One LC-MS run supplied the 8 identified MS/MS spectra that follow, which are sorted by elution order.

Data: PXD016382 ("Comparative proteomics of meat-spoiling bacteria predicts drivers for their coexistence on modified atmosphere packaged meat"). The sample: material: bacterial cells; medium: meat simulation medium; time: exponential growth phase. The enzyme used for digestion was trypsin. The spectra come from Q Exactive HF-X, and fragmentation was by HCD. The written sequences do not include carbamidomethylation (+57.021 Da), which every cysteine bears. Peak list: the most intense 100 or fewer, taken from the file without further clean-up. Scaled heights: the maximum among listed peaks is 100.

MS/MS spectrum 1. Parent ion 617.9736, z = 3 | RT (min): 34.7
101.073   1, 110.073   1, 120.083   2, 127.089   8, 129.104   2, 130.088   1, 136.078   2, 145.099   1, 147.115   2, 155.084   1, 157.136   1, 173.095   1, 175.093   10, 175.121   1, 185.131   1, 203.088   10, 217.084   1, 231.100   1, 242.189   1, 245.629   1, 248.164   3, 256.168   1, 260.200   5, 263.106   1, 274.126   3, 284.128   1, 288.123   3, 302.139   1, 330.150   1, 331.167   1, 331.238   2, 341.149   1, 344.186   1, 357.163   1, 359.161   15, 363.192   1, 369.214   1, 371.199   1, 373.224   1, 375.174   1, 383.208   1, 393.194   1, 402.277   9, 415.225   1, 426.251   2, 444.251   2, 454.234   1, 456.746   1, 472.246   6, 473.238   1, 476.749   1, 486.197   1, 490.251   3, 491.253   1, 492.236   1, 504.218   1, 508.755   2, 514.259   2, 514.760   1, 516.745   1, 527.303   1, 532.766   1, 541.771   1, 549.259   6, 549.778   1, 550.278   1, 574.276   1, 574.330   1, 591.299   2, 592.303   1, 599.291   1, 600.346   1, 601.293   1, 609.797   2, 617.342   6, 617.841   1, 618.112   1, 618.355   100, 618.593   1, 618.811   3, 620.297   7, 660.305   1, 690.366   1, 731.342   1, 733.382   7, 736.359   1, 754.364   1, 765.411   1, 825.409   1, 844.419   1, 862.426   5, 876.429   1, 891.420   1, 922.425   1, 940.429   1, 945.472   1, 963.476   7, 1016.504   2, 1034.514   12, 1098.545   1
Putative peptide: KTHNQGVFDAYTPAM[Oxidation]R
Match probability: 90%
Formula: C80H122N24O25S | Intensity explained: 10% | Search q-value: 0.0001
Matched peaks:
ion	m/z
imm. Q	101.07
imm. H	110.07
imm. F	120.08
imm. Y	136.08
y1	175.12
y4++	245.63
b7++	383.21
y3	393.19
y4-CH4SO	426.25
b8++	456.75
y4	490.25
y4 isotope	491.25
b9++	514.26
b9++ isotope	514.76
y5-CH4SO	527.30
b10++	549.78
b10++ isotope	550.28
y5-NH3	574.28
y5	591.30
y5 isotope	592.30
y6-CH4SO	690.37
y6-H2O	736.36
y6	754.36
b7	765.41
y7	825.41
y8-CH4SO	876.43
y8-H2O	922.43
y8	940.43
b10	1098.55
Probably co-isolated: AMATELAGEDTK/2 at m/z 618.80, with y1 147.12, b2 203.09, y2 248.16, b3 274.13, y3 363.19, b4 375.17, y4 492.24, b5 504.22, y5 549.26, y6 620.30, y7 733.38, y8 862.43, y9 963.48, y10 1034.51

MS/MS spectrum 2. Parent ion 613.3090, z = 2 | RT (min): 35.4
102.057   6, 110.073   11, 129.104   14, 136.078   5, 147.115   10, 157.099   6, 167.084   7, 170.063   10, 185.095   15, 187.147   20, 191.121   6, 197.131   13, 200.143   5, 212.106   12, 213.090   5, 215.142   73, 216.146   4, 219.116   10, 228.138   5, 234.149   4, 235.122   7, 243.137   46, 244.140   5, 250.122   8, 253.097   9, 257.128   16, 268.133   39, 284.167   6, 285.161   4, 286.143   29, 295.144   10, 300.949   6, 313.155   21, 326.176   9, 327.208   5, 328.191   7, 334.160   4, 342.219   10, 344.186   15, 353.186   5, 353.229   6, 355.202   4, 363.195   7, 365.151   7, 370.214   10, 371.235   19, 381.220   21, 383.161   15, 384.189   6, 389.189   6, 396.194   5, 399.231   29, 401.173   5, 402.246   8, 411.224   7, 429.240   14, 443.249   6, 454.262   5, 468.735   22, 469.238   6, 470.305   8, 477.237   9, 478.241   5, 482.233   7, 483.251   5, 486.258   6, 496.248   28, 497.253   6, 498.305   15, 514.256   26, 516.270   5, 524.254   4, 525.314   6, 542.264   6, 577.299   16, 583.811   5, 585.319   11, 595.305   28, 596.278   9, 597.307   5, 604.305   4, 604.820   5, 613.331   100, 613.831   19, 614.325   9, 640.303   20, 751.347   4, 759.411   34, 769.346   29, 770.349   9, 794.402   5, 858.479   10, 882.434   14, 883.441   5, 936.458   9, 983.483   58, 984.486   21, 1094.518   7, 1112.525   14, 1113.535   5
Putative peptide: IETLEYNSEK
Match probability: 99%
Formula: C53H84N12O21 | Intensity explained: 31% | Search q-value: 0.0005 | Taxon: Brochothrix thermosphacta
Matched peaks:
ion	m/z
imm. E	102.06
y1-H2O	129.10
imm. Y	136.08
y1	147.12
a2	215.14
a2 isotope	216.15
b2	243.14
b2 isotope	244.14
b3-H2O	326.18
b3	344.19
y3	363.20
internal YNS	365.15
y4	477.24
y4 isotope	478.24
p-H2O++	604.31
y5	640.30
y6	769.35
y6 isotope	770.35
y7	882.43
y7 isotope	883.44
y8	983.48
y8 isotope	984.49
y9-H2O	1094.52
y9	1112.53
y9 isotope	1113.54

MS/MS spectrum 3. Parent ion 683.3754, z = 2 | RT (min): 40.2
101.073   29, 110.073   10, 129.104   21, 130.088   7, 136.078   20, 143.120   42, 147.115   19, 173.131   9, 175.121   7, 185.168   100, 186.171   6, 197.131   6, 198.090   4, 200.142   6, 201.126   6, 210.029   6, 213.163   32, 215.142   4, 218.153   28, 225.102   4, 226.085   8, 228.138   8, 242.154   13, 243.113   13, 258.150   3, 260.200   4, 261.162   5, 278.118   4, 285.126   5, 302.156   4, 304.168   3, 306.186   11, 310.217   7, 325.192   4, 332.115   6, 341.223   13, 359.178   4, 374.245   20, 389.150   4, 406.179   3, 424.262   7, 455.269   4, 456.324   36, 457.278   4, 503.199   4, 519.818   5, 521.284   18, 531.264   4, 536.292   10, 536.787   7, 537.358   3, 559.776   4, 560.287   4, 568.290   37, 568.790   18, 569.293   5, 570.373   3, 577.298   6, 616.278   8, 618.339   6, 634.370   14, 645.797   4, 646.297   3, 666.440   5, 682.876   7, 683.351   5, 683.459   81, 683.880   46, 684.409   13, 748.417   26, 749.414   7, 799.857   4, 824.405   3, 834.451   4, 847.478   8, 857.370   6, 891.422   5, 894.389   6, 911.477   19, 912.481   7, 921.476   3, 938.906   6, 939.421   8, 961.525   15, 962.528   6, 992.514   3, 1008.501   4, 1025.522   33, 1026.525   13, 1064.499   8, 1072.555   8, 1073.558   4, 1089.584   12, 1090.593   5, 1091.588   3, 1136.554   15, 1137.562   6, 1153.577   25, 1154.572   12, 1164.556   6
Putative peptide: VIQNYNLM[Oxidation]GVAK
Match probability: 99%
Formula: C60H100N16O18S | Intensity explained: 50% | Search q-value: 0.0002 | Taxon: Brochothrix thermosphacta
Matched peaks:
ion	m/z
imm. Q	101.07
y1-H2O	129.10
y1-NH3	130.09
imm. Y	136.08
y1	147.12
a2	185.17
a2 isotope	186.17
y2-H2O	200.14
y2-NH3	201.13
b2	213.16
y2	218.15
internal GVA	228.14
b3	341.22
y4	374.25
internal QNY	406.18
b4	455.27
y5	521.28
y6-CH4SO	570.37
y10++	577.30
b5	618.34
y6	634.37
y7	748.42
y7 isotope	749.41
y8-CH4SO	847.48
y8	911.48
y8 isotope	912.48
y9-CH4SO	961.53
y9-CH4SO isotope	962.53
y9-NH3	1008.50
y9	1025.52
y9 isotope	1026.53
y10-CH4SO	1089.58
y10-CH4SO isotope	1090.59
y10-CH4SO 2nd isotope	1091.59
y10-NH3	1136.55
y10-NH3 isotope	1137.56
y10	1153.58
y10 isotope	1154.57

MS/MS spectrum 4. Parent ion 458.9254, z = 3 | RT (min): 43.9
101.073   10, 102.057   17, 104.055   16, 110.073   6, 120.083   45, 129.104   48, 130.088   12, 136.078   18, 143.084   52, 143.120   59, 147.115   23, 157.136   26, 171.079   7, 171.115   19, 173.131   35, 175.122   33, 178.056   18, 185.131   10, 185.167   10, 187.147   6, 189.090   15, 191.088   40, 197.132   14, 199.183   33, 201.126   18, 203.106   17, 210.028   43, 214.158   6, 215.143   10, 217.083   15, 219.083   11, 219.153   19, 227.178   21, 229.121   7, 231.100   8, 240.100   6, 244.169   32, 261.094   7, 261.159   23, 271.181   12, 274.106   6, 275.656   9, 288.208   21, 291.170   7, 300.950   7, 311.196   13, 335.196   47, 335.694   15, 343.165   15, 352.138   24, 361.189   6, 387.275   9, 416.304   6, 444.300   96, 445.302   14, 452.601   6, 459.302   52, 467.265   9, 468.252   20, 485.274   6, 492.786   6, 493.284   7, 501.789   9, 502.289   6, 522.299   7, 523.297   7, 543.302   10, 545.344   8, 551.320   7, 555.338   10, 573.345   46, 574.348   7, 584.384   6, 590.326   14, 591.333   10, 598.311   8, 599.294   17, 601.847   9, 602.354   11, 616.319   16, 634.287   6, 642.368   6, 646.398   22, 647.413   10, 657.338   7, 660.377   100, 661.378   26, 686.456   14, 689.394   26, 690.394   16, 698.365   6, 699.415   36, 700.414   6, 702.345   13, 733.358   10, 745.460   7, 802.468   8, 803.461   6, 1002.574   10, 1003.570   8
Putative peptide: QLKDMVSEGVLR
Match probability: 99%
Formula: C58H103N17O19S | Intensity explained: 29% | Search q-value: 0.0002 | Taxon: Brochothrix thermosphacta
Matched peaks:
ion	m/z
a1	101.07
imm. E	102.06
imm. M	104.06
y1	175.12
a2	214.16
y2-NH3	271.18
internal SEG	274.11
y2	288.21
y3	387.28
y4	444.30
y4 isotope	445.30
b4-H2O	467.27
b4-NH3	468.25
b4	485.27
y5-H2O	555.34
y5	573.35
y5 isotope	574.35
b5-H2O	598.31
b5-NH3	599.29
b5	616.32
y6-H2O	642.37
y6	660.38
y6 isotope	661.38
b6-NH3	698.37

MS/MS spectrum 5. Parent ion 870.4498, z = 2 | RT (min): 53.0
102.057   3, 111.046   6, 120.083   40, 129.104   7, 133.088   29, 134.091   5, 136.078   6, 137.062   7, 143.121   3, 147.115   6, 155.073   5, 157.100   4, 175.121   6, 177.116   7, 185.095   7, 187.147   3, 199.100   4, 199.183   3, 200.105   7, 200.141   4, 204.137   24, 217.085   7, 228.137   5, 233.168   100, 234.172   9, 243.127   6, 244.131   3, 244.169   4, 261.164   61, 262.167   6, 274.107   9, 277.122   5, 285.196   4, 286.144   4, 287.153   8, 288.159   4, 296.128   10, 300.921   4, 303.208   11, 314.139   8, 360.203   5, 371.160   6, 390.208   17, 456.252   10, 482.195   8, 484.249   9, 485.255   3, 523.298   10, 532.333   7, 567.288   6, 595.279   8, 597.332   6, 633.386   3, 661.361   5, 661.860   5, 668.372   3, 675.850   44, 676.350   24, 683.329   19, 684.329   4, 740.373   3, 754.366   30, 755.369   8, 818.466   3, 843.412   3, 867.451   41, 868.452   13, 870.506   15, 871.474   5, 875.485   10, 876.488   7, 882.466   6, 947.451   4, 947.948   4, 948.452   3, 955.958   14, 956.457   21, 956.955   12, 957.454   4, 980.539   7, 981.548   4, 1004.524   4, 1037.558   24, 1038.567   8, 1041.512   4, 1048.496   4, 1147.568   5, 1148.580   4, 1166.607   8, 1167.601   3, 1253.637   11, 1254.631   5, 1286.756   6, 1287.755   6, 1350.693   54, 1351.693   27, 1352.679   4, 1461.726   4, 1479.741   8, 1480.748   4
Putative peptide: FIEPSEGILACGYVGK
Match probability: 99%
Formula: C79H122N18O24S | Intensity explained: 68% | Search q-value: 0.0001 | Taxon: Brochothrix thermosphacta
Matched peaks:
ion	m/z
imm. E	102.06
imm. F	120.08
y1-H2O	129.10
imm. Y	136.08
y1	147.12
internal VG	157.10
internal PS	185.10
y2	204.14
internal SE	217.09
a2	233.17
a2 isotope	234.17
b2	261.16
b2 isotope	262.17
internal SEG	274.11
y3-H2O	285.20
internal EPS-H2O	296.13
y3	303.21
internal EPS	314.14
internal PSEG	371.16
b3	390.21
internal PSEGI	484.25
internal PSEGI isotope	485.26
y5	523.30
internal PSEGIL	597.33
y13++	675.85
y13++ isotope	676.35
y6	683.33
y6 isotope	684.33
y14++	740.37
y7	754.37
y7 isotope	755.37
y8	867.45
y8 isotope	868.45
y9	980.54
y9 isotope	981.55
y10	1037.56
y10 isotope	1038.57
y11	1166.61
y11 isotope	1167.60
y12	1253.64
y12 isotope	1254.63
y13	1350.69
y13 isotope	1351.69
y14-H2O	1461.73
y14	1479.74
y14 isotope	1480.75

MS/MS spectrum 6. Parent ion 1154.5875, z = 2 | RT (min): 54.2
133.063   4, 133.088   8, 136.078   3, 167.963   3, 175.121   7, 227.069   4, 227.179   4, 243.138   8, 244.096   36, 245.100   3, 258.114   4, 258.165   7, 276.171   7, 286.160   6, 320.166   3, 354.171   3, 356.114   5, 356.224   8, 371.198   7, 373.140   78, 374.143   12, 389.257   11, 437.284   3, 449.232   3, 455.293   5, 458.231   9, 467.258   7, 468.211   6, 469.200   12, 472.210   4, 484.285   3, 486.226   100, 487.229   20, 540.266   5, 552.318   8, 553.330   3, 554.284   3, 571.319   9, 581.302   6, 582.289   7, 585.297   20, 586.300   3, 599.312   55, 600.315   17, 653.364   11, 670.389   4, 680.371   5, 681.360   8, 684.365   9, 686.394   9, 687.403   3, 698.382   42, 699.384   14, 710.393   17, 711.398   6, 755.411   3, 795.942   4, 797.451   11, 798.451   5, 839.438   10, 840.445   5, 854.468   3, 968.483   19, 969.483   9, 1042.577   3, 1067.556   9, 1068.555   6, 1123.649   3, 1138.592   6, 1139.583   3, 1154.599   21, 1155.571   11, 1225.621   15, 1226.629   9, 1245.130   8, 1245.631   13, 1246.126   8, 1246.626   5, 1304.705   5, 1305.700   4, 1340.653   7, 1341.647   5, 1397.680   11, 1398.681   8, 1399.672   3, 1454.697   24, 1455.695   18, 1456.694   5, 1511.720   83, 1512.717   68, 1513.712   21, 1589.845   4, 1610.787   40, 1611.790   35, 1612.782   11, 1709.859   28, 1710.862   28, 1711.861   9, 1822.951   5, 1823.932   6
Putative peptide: DQELIVVGGGDSAVEEGTYLTR
Match probability: 99%
Formula: C98H158N26O38 | Intensity explained: 83% | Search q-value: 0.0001 | Taxon: Brochothrix thermosphacta
Matched peaks:
ion	m/z
imm. Y	136.08
y1	175.12
b2-NH3	227.07
internal LI	227.18
internal EL	243.14
b2	244.10
b2 isotope	245.10
internal QE	258.11
y2	276.17
b3-NH3	356.11
internal ELI	356.22
internal QEL	371.20
b3	373.14
b3 isotope	374.14
y3	389.26
internal ELIV	455.29
a4	458.23
b4-H2O	468.21
b4-NH3	469.20
internal QELI	484.29
b4	486.23
b4 isotope	487.23
y4	552.32
a5	571.32
b5-H2O	581.30
b5-NH3	582.29
b5	599.31
b5 isotope	600.32
a6	670.39
b6-H2O	680.37
b6-NH3	681.36
b6	698.38
b6 isotope	699.38
y6	710.39
y6 isotope	711.40
b7	797.45
b7 isotope	798.45
y7	839.44
y7 isotope	840.45
b8	854.47
y8	968.48
y8 isotope	969.48
y9	1067.56
y9 isotope	1068.56
y10	1138.59
y11	1225.62
y11 isotope	1226.63
y12	1340.65
y12 isotope	1341.65
y13	1397.68
y13 isotope	1398.68
y13 2nd isotope	1399.67
y14	1454.70
y14 isotope	1455.70
y14 2nd isotope	1456.69
y15	1511.72
y15 isotope	1512.72
y15 2nd isotope	1513.71
y16	1610.79
y16 isotope	1611.79
y16 2nd isotope	1612.78
y17	1709.86
y17 isotope	1710.86
y17 2nd isotope	1711.86
y18	1822.95

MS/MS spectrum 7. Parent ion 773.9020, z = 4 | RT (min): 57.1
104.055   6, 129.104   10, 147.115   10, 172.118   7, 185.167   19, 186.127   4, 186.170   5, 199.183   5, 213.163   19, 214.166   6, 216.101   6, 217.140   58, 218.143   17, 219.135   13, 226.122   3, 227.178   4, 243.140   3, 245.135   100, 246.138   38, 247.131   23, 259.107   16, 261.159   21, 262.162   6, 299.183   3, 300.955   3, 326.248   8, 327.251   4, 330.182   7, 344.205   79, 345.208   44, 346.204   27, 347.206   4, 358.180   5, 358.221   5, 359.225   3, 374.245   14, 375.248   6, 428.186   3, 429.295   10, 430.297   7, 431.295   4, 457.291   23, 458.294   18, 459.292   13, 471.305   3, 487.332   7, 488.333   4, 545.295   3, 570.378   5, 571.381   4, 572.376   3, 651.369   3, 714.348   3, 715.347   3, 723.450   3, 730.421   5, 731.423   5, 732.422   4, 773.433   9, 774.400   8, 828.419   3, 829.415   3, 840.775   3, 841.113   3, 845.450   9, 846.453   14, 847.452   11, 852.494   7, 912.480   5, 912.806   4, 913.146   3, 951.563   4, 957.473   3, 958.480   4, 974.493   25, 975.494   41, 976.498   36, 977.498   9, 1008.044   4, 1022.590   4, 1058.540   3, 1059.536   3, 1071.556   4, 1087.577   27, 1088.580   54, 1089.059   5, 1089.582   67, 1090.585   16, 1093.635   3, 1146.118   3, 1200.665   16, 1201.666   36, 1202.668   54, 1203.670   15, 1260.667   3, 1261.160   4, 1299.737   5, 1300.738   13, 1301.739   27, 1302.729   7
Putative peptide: SGNVSQTELYDYLKDTGGAAAVESLTFKK
Match probability: 90%
Formula: C136H214N34O48 | Intensity explained: 8% | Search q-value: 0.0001 | Taxon: Brochothrix thermosphacta
Matched peaks:
ion	m/z
y1-H2O	129.10
y1	147.12
b3	259.11
a4	330.18
b4	358.18
b5-NH3	428.19
y6	723.45
y23+++	840.78
y23+++ isotope	841.11
y7	852.49
y25+++	912.48
y25+++ isotope	912.81
y25+++ 2nd isotope	913.15
y8	951.56
y9	1022.59
y20++	1089.06
y10	1093.64
y23++	1260.67
y23++ isotope	1261.16
Probably co-isolated: MLVIIEDNELLNK/2 at m/z 772.44, with b2 245.14, y2 261.16, b3 344.21, y3 374.25, b4 457.29, y4 487.33, b5 570.38, y6 730.42, y7 845.45, y8 974.49, y9 1087.58, y10 1200.67, y11 1299.74

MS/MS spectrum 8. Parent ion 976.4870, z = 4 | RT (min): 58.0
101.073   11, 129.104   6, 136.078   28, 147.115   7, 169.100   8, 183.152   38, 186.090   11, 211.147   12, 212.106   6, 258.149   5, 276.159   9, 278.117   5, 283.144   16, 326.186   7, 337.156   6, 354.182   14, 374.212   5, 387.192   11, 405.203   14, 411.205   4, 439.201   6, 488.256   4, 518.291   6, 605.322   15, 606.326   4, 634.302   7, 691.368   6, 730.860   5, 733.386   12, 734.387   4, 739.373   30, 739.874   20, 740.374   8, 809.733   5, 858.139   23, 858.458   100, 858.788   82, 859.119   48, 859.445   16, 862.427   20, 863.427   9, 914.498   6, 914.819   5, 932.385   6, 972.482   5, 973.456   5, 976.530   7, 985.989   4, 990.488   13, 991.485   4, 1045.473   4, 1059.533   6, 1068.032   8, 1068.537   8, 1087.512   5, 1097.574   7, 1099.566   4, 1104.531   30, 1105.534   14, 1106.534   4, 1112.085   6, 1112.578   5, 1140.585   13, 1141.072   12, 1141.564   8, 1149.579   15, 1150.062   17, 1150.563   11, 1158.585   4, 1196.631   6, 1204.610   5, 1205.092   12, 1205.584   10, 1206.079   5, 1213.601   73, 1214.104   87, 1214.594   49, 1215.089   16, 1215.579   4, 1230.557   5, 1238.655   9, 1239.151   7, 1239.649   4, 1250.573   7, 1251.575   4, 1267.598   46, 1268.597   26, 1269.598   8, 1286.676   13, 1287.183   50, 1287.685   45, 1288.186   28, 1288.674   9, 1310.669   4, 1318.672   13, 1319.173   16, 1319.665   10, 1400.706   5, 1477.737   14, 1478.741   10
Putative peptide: GGNGGLDLADKVVNAIDEHTGTYQPIYNQEQSIEEK
Match probability: 99%
Formula: C167H260N46O62 | Intensity explained: 53% | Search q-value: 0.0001 | Taxon: Brochothrix thermosphacta
Matched peaks:
ion	m/z
imm. Q	101.07
y1-H2O	129.10
imm. Y	136.08
y1	147.12
internal PI-CO	183.15
internal NA	186.09
internal PI	211.15
y2-H2O	258.15
y2	276.16
internal YN	278.12
internal PIY	374.21
y3-H2O	387.19
y3	405.20
b6-NH3	439.20
internal PIYN	488.26
y4	518.29
y5	605.32
y5 isotope	606.33
y10++	634.30
b15++	691.37
y12-NH3++	730.86
y6	733.39
y6 isotope	734.39
y12++	739.37
y12++ isotope	739.87
y12++ 2nd isotope	740.37
y7	862.43
y7 isotope	863.43
y8-H2O	972.48
y8-NH3	973.46
y8	990.49
y8 isotope	991.49
b22-NH3++	1059.53
b22++	1068.03
b22++ isotope	1068.54
y9-NH3	1087.51
b12	1097.57
y9	1104.53
y9 isotope	1105.53
y9 2nd isotope	1106.53
b23++	1149.58
b13	1196.63
b24-NH3++	1205.09
b24-NH3++ isotope	1205.58
b24-NH3++ 2nd isotope	1206.08
b24++	1213.60
b24++ isotope	1214.10
y10-NH3	1250.57
y10-NH3 isotope	1251.58
y10	1267.60
y10 isotope	1268.60
y10 2nd isotope	1269.60
b26++	1318.67
b26++ isotope	1319.17
b26++ 2nd isotope	1319.67
y12	1477.74
y12 isotope	1478.74